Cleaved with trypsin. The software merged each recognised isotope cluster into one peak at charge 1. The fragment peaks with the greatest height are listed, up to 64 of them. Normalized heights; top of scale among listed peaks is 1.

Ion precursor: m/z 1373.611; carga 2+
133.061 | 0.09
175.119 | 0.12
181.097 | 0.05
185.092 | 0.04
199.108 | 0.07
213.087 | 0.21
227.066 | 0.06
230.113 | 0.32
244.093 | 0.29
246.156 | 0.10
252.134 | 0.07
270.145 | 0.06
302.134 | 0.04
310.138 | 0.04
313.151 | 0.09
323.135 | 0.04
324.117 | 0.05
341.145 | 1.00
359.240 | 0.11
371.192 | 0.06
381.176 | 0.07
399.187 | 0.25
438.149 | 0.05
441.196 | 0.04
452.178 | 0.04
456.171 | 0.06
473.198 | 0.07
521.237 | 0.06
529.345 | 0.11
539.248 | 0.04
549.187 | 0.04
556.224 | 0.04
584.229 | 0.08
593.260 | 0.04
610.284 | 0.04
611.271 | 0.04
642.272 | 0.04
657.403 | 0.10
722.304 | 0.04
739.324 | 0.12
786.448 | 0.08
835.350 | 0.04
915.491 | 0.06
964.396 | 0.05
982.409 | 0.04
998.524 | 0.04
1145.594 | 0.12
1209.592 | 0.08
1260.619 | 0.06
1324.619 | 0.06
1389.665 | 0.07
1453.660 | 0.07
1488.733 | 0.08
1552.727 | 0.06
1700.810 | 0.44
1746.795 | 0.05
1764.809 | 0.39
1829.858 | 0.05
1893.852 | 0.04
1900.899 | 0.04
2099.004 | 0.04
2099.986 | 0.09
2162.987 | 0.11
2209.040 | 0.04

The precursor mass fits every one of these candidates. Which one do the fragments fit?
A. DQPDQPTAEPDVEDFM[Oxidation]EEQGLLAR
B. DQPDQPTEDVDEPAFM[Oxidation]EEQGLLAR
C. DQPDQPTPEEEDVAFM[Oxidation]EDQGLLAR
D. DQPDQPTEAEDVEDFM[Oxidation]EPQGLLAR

The answer is A.

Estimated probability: 99%
Peak assignments:
175.12	y1+
181.10	int(PT-H2O)
185.09	int(PD-CO)
199.11	int(PT)
213.09	int(PD)
227.07	b2-NH3+
244.09	b2+
246.16	y2+
252.13	int(PTA-H2O)
270.15	int(PTA)
302.13	int(TAE)
313.15	a3+
323.14	b3-H2O+
324.12	b3-NH3+
341.15	b3+
359.24	y3+
399.19	int(PTAE)
441.20	int(EPDV)
456.17	b4+
529.35	y5+
539.25	int(PDQPT)
556.22	int(PDVED)
584.23	b5+
610.28	int(PDQPTA)
611.27	int(PTAEPD)
657.40	y6+
786.45	y7+
835.35	b8-H2O+
915.49	y8+
964.40	b9-H2O+
982.41	b9+
998.52	y9-CH4SO+
1145.59	y10-CH4SO+
1209.59	y10+
1260.62	y11-CH4SO+
1324.62	y11+
1389.67	y12-CH4SO+
1453.66	y12+
1488.73	y13-CH4SO+
1552.73	y13+
1700.81	y15-CH4SO+
1746.80	y15-H2O+
1764.81	y15+
1829.86	y16-CH4SO+
1893.85	y16+
1900.90	y17-CH4SO+
2162.99	y19+